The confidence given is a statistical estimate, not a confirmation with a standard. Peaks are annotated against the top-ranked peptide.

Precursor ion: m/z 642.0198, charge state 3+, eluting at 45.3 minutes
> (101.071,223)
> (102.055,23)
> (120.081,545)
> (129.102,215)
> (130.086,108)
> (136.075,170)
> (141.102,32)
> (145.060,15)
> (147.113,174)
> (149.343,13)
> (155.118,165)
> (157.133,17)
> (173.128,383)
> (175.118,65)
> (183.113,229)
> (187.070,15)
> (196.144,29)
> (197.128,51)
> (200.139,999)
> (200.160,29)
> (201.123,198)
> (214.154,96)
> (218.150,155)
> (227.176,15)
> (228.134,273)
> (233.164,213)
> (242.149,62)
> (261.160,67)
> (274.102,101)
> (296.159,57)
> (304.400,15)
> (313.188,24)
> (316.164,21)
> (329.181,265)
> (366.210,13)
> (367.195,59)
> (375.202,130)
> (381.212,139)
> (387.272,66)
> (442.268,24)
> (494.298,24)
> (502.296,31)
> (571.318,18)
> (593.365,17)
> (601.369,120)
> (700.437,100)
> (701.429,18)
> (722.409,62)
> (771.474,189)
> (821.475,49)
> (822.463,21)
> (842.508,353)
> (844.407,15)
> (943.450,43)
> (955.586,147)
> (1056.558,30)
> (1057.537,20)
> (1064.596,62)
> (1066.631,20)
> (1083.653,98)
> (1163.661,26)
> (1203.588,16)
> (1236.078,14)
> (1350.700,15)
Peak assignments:
| m/z | ion |
|---|---|
| 147.113 | y1 +K |
| 218.150 | y2 +A |
| 381.212 | y3 +Y |
| 494.298 | y4 +I |
| 593.365 | y5 +V |
| 722.409 | y6 +E |
| 821.475 | y7 +V |
| 1064.596 | y9 +DK |
| 1163.661 | y10 +V |
| 228.134 | b2 +NL |
| 375.202 | b3 +F |
| 129.102 | y1-H2O |
| 130.086 | y1-NH3 |
| 201.123 | y2-NH3 |
| 200.139 | a2 |
| 145.060 | int(SG) |
| 187.070 | int(GE) |
| 233.164 | int(LF-CO) |
| 261.160 | int(LF) |
| 274.102 | int(SGE) |
| 442.268 | int(VDKV) |
| 102.055 | imm. E |
| 120.081 | imm. F |
| 136.075 | imm. Y |
Best hit: NLFLSGEVDKVEVIYAK
Match confidence: high
Precursor mass error: +1.2 ppm | Explained intensity: 54% | Backbone bonds with an ion: 11 of 16 | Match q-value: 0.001 | Observed mass: 1923.038 Da

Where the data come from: Organism: Prorocentrum donghaiense. Protein digestion was performed with trypsin. Setup: Q Exactive HF, HCD.